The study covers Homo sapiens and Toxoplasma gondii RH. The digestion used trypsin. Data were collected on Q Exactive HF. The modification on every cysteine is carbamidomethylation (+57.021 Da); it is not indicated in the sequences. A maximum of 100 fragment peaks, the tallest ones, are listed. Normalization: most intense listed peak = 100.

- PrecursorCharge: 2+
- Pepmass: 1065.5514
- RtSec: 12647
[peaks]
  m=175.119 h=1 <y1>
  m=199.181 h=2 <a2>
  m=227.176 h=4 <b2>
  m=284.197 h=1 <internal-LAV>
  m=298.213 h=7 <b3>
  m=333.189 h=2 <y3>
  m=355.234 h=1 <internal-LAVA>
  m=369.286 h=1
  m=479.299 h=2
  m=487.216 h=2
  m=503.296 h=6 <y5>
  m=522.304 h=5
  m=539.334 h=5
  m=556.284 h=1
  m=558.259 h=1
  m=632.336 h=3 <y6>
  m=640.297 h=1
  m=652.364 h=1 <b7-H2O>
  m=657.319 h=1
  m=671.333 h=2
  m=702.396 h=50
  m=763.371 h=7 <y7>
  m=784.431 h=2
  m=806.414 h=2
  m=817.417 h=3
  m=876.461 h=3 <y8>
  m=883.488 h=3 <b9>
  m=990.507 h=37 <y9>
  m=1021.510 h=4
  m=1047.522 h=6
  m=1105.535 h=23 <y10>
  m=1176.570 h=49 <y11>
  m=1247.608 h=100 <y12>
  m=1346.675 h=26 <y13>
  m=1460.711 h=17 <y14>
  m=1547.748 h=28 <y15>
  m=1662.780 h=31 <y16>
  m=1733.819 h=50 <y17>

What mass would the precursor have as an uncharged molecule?
First m/z − 1.00728, then × 2: 2129.088 Da.

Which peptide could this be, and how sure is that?
ILAVADSNVAADNLMEGLSAR
Probability: 0.99
Runners-up: none

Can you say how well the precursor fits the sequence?
The m/z calculates to 1065.5466, so the error is +4.5 ppm.

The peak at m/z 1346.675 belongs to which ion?
m/z 1346.675, ion y13, the last 13 residues (VAADNLMEGLSAR), charge 1+.

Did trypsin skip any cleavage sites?
No, none.

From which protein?
AAA family protein (TGVEG_211690, V4ZB36, Toxoplasma gondii), residues 1057 to 1077 (other genes whose proteins hold it: 1).